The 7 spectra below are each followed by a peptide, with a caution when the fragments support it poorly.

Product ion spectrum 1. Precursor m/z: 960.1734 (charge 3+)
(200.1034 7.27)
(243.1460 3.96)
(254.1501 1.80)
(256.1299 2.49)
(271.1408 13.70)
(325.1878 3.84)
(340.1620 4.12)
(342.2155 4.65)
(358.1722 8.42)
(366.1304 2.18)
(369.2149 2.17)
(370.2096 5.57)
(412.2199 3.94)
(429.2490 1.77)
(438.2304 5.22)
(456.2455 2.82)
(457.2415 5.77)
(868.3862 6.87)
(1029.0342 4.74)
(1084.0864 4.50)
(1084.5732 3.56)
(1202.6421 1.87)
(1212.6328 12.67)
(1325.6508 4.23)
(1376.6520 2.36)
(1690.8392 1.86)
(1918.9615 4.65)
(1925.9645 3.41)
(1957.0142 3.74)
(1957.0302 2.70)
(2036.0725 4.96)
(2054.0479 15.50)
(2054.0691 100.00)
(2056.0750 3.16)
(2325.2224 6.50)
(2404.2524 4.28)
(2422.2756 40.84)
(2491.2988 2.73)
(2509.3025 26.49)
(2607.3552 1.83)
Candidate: GAAAVSPGTLPPGLTEEEAEELRLELTK
How sure: 0.90
Neutral mass: 2877.498 Da
Peak annotations:
(200.1034 7.27) (b3)
(243.1460 3.96) (a4)
(254.1501 1.80) (n/a)
(256.1299 2.49) (internal-PGT)
(271.1408 13.70) (b4)
(325.1878 3.84) (n/a)
(340.1620 4.12) (n/a)
(342.2155 4.65) (a5)
(358.1722 8.42) (n/a)
(366.1304 2.18) (n/a)
(369.2149 2.17) (internal-PGTL)
(370.2096 5.57) (b5)
(412.2199 3.94) (n/a)
(429.2490 1.77) (a6)
(438.2304 5.22) (n/a)
(456.2455 2.82) (n/a)
(457.2415 5.77) (b6)
(868.3862 6.87) (n/a)
(1029.0342 4.74) (n/a)
(1084.0864 4.50) (y19²⁺)
(1084.5732 3.56) (n/a)
(1202.6421 1.87) (y22-H2O²⁺)
(1212.6328 12.67) (n/a)
(1325.6508 4.23) (n/a)
(1376.6520 2.36) (n/a)
(1690.8392 1.86) (n/a)
(1918.9615 4.65) (n/a)
(1925.9645 3.41) (n/a)
(1957.0142 3.74) (y17)
(1957.0302 2.70) (n/a)
(2036.0725 4.96) (y18-H2O)
(2054.0479 15.50) (n/a)
(2054.0691 100.00) (y18)
(2056.0750 3.16) (n/a)
(2325.2224 6.50) (y21)
(2404.2524 4.28) (y22-H2O)
(2422.2756 40.84) (y22)
(2491.2988 2.73) (y23-H2O)
(2509.3025 26.49) (y23)
(2607.3552 1.83) (n/a)

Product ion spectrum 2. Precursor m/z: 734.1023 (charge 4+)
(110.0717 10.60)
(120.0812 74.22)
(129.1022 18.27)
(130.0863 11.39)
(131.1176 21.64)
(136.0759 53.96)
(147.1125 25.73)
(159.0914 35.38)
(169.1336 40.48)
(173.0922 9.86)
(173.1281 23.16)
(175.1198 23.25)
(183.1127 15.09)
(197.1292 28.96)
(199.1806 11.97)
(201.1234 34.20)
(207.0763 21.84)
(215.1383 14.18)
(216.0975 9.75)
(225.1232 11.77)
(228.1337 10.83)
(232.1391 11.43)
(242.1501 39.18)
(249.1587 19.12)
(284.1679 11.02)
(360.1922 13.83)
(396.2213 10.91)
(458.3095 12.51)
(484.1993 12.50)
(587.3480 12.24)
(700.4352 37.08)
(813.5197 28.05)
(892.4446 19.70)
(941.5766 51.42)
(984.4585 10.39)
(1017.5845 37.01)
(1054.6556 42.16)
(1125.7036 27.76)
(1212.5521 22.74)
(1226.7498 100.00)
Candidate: QWWFGGGTDLTPVYIDLEDATHFHK
How sure: 0.60
Neutral mass: 2932.380 Da
Peak annotations:
(110.0717 10.60) (immonium H)
(120.0812 74.22) (immonium F)
(129.1022 18.27) (y1-H2O)
(130.0863 11.39) (y1-NH3)
(131.1176 21.64) (n/a)
(136.0759 53.96) (immonium Y)
(147.1125 25.73) (y1)
(159.0914 35.38) (immonium W)
(169.1336 40.48) (n/a)
(173.0922 9.86) (n/a)
(173.1281 23.16) (n/a)
(175.1198 23.25) (n/a)
(183.1127 15.09) (n/a)
(197.1292 28.96) (n/a)
(199.1806 11.97) (n/a)
(201.1234 34.20) (n/a)
(207.0763 21.84) (n/a)
(215.1383 14.18) (n/a)
(216.0975 9.75) (internal-GGT)
(225.1232 11.77) (n/a)
(228.1337 10.83) (n/a)
(232.1391 11.43) (n/a)
(242.1501 39.18) (n/a)
(249.1587 19.12) (n/a)
(284.1679 11.02) (y2)
(360.1922 13.83) (internal-PVY)
(396.2213 10.91) (n/a)
(458.3095 12.51) (n/a)
(484.1993 12.50) (b3-NH3)
(587.3480 12.24) (n/a)
(700.4352 37.08) (n/a)
(813.5197 28.05) (n/a)
(892.4446 19.70) (n/a)
(941.5766 51.42) (n/a)
(984.4585 10.39) (y8)
(1017.5845 37.01) (n/a)
(1054.6556 42.16) (n/a)
(1125.7036 27.76) (n/a)
(1212.5521 22.74) (y10)
(1226.7498 100.00) (n/a)

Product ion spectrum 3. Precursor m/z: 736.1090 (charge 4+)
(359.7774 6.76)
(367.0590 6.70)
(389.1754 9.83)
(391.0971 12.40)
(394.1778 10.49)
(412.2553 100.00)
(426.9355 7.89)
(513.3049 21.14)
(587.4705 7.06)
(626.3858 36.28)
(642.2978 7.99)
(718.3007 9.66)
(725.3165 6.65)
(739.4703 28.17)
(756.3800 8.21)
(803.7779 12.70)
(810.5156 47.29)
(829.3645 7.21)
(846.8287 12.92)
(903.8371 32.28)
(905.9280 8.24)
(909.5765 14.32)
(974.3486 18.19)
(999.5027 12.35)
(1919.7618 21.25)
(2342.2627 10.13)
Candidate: SLC(+57.02)DDLEGDTHGDFEDILVALITPPAK
How sure: 0.90
Neutral mass: 2940.407 Da
Peak annotations:
(359.7774 6.76) (n/a)
(367.0590 6.70) (n/a)
(389.1754 9.83) (n/a)
(391.0971 12.40) (n/a)
(394.1778 10.49) (n/a)
(412.2553 100.00) (y4)
(426.9355 7.89) (n/a)
(513.3049 21.14) (y5)
(587.4705 7.06) (n/a)
(626.3858 36.28) (y6)
(642.2978 7.99) (n/a)
(718.3007 9.66) (n/a)
(725.3165 6.65) (n/a)
(739.4703 28.17) (y7)
(756.3800 8.21) (n/a)
(803.7779 12.70) (n/a)
(810.5156 47.29) (y8)
(829.3645 7.21) (n/a)
(846.8287 12.92) (n/a)
(903.8371 32.28) (b16²⁺)
(905.9280 8.24) (n/a)
(909.5765 14.32) (y9)
(974.3486 18.19) (n/a)
(999.5027 12.35) (n/a)
(1919.7618 21.25) (b17)
(2342.2627 10.13) (n/a)

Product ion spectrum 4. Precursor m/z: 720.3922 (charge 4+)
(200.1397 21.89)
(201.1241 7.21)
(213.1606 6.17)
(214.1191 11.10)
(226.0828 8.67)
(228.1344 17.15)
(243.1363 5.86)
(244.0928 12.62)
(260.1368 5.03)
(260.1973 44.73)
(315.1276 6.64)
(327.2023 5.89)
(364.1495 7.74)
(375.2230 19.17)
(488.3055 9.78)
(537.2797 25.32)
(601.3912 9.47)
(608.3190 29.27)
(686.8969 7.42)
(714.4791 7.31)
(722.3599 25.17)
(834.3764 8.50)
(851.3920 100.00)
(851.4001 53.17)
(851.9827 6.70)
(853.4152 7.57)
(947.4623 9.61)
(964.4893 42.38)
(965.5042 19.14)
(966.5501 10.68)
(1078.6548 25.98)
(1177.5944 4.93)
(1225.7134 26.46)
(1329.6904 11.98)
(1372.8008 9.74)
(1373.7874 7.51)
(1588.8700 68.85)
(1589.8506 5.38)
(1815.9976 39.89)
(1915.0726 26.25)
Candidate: HGITQANELVNLSEFFLNHILIDLK
How sure: 0.99
Neutral mass: 2877.540 Da
Peak annotations:
(200.1397 21.89) (internal-NL-CO)
(201.1241 7.21) (internal-LS)
(213.1606 6.17) (internal-LV)
(214.1191 11.10) (internal-VN)
(226.0828 8.67) (internal-NE-H2O)
(228.1344 17.15) (internal-NL)
(243.1363 5.86) (n/a)
(244.0928 12.62) (internal-NE)
(260.1368 5.03) (b5-H2O²⁺)
(260.1973 44.73) (y2)
(315.1276 6.64) (internal-ANE)
(327.2023 5.89) (internal-LVN)
(364.1495 7.74) (internal-SEF)
(375.2230 19.17) (y3)
(488.3055 9.78) (y4)
(537.2797 25.32) (b5)
(601.3912 9.47) (y5)
(608.3190 29.27) (b6)
(686.8969 7.42) (y11²⁺)
(714.4791 7.31) (y6)
(722.3599 25.17) (b7)
(834.3764 8.50) (b8-NH3)
(851.3920 100.00) (n/a)
(851.4001 53.17) (b8)
(851.9827 6.70) (n/a)
(853.4152 7.57) (n/a)
(947.4623 9.61) (b9-NH3)
(964.4893 42.38) (b9)
(965.5042 19.14) (n/a)
(966.5501 10.68) (n/a)
(1078.6548 25.98) (y9)
(1177.5944 4.93) (b11)
(1225.7134 26.46) (y10)
(1329.6904 11.98) (n/a)
(1372.8008 9.74) (y11)
(1373.7874 7.51) (n/a)
(1588.8700 68.85) (y13)
(1589.8506 5.38) (n/a)
(1815.9976 39.89) (y15)
(1915.0726 26.25) (y16)

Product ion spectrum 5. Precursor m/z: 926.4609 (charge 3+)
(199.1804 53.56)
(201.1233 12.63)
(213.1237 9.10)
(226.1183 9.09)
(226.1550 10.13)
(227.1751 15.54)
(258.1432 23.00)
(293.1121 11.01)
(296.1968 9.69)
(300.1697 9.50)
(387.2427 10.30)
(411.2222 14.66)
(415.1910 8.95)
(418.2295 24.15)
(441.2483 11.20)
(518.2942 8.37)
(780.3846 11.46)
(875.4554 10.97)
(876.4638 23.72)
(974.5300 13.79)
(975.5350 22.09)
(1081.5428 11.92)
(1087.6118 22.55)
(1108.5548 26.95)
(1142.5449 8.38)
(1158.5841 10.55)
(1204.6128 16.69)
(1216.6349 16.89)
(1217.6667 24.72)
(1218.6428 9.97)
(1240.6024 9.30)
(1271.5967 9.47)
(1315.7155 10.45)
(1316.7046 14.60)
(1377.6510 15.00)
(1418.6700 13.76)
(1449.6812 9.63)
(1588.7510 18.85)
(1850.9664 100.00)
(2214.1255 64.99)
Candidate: GIYETPGGTVLLQAHLDIETFTMDR
How sure: 0.60
Neutral mass: 2776.361 Da
Peak annotations:
(199.1804 53.56) (n/a)
(201.1233 12.63) (n/a)
(213.1237 9.10) (n/a)
(226.1183 9.09) (n/a)
(226.1550 10.13) (n/a)
(227.1751 15.54) (n/a)
(258.1432 23.00) (n/a)
(293.1121 11.01) (n/a)
(296.1968 9.69) (n/a)
(300.1697 9.50) (n/a)
(387.2427 10.30) (n/a)
(411.2222 14.66) (n/a)
(415.1910 8.95) (n/a)
(418.2295 24.15) (n/a)
(441.2483 11.20) (n/a)
(518.2942 8.37) (n/a)
(780.3846 11.46) (n/a)
(875.4554 10.97) (n/a)
(876.4638 23.72) (n/a)
(974.5300 13.79) (n/a)
(975.5350 22.09) (n/a)
(1081.5428 11.92) (n/a)
(1087.6118 22.55) (n/a)
(1108.5548 26.95) (n/a)
(1142.5449 8.38) (n/a)
(1158.5841 10.55) (n/a)
(1204.6128 16.69) (n/a)
(1216.6349 16.89) (n/a)
(1217.6667 24.72) (n/a)
(1218.6428 9.97) (n/a)
(1240.6024 9.30) (y10)
(1271.5967 9.47) (n/a)
(1315.7155 10.45) (n/a)
(1316.7046 14.60) (n/a)
(1377.6510 15.00) (y11)
(1418.6700 13.76) (n/a)
(1449.6812 9.63) (n/a)
(1588.7510 18.85) (n/a)
(1850.9664 100.00) (n/a)
(2214.1255 64.99) (y20)

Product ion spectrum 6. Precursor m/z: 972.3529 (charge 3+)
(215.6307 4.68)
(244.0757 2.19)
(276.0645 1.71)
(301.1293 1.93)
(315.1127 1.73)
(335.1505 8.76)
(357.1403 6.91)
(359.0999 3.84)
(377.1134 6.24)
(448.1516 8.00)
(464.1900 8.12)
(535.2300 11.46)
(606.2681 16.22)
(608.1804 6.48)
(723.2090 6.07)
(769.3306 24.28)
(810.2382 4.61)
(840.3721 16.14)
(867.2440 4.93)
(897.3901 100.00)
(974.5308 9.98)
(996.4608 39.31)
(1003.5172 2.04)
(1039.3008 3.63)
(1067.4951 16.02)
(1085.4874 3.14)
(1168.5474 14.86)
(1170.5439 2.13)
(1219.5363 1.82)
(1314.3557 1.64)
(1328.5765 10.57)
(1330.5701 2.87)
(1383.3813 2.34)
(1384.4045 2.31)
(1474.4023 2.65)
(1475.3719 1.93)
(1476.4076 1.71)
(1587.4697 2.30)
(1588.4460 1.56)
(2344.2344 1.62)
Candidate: DTC(+57.02)AC(+57.02)DSGGDC(+57.02)DC(+57.02)LC(+57.02)TAVGAYAAEC(+57.02)R
How sure: 0.99
Neutral mass: 2914.037 Da
Peak annotations:
(215.6307 4.68) (n/a)
(244.0757 2.19) (n/a)
(276.0645 1.71) (internal-C(+57.02)D)
(301.1293 1.93) (n/a)
(315.1127 1.73) (n/a)
(335.1505 8.76) (y2)
(357.1403 6.91) (n/a)
(359.0999 3.84) (b3-H2O)
(377.1134 6.24) (b3)
(448.1516 8.00) (b4)
(464.1900 8.12) (y3)
(535.2300 11.46) (y4)
(606.2681 16.22) (y5)
(608.1804 6.48) (b5)
(723.2090 6.07) (b6)
(769.3306 24.28) (y6)
(810.2382 4.61) (b7)
(840.3721 16.14) (y7)
(867.2440 4.93) (n/a)
(897.3901 100.00) (y8)
(974.5308 9.98) (n/a)
(996.4608 39.31) (y9)
(1003.5172 2.04) (n/a)
(1039.3008 3.63) (b10)
(1067.4951 16.02) (y10)
(1085.4874 3.14) (n/a)
(1168.5474 14.86) (y11)
(1170.5439 2.13) (n/a)
(1219.5363 1.82) (n/a)
(1314.3557 1.64) (b12)
(1328.5765 10.57) (y12)
(1330.5701 2.87) (n/a)
(1383.3813 2.34) (n/a)
(1384.4045 2.31) (n/a)
(1474.4023 2.65) (b13)
(1475.3719 1.93) (n/a)
(1476.4076 1.71) (n/a)
(1587.4697 2.30) (b14)
(1588.4460 1.56) (n/a)
(2344.2344 1.62) (n/a)

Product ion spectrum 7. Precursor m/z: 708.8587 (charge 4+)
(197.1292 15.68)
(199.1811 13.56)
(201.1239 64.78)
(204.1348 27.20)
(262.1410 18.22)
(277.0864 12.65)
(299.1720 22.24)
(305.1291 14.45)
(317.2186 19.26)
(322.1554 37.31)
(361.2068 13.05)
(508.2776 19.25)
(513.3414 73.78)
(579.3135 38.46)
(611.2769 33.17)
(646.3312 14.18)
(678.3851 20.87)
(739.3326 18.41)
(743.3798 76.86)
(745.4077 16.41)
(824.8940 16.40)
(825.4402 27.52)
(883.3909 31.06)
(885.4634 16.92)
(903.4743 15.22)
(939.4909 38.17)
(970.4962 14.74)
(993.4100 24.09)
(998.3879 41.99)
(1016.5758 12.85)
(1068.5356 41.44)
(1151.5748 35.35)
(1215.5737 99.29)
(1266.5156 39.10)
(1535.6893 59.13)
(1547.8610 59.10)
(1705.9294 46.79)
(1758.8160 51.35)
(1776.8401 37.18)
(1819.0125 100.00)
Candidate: GIQVTC(+57.02)EVAPHHLFLC(+57.02)EDNVPVIGK
How sure: 0.60
Neutral mass: 2831.406 Da
Peak annotations:
(197.1292 15.68) (n/a)
(199.1811 13.56) (n/a)
(201.1239 64.78) (n/a)
(204.1348 27.20) (y2)
(262.1410 18.22) (n/a)
(277.0864 12.65) (n/a)
(299.1720 22.24) (b3)
(305.1291 14.45) (n/a)
(317.2186 19.26) (y3)
(322.1554 37.31) (n/a)
(361.2068 13.05) (n/a)
(508.2776 19.25) (n/a)
(513.3414 73.78) (y5)
(579.3135 38.46) (n/a)
(611.2769 33.17) (n/a)
(646.3312 14.18) (n/a)
(678.3851 20.87) (n/a)
(739.3326 18.41) (n/a)
(743.3798 76.86) (y13-H2O²⁺)
(745.4077 16.41) (n/a)
(824.8940 16.40) (n/a)
(825.4402 27.52) (n/a)
(883.3909 31.06) (n/a)
(885.4634 16.92) (n/a)
(903.4743 15.22) (n/a)
(939.4909 38.17) (n/a)
(970.4962 14.74) (n/a)
(993.4100 24.09) (n/a)
(998.3879 41.99) (n/a)
(1016.5758 12.85) (n/a)
(1068.5356 41.44) (n/a)
(1151.5748 35.35) (n/a)
(1215.5737 99.29) (n/a)
(1266.5156 39.10) (n/a)
(1535.6893 59.13) (n/a)
(1547.8610 59.10) (n/a)
(1705.9294 46.79) (n/a)
(1758.8160 51.35) (n/a)
(1776.8401 37.18) (n/a)
(1819.0125 100.00) (n/a)

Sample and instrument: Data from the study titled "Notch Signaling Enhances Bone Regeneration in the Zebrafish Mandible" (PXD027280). This sample is of Danio rerio origin. Enzymatic digestion was performed using trypsin. Data acquired on Q Exactive HF. The peak lists were processed by MaxQuant, which moves fragments of known charge to their 1+ m/z.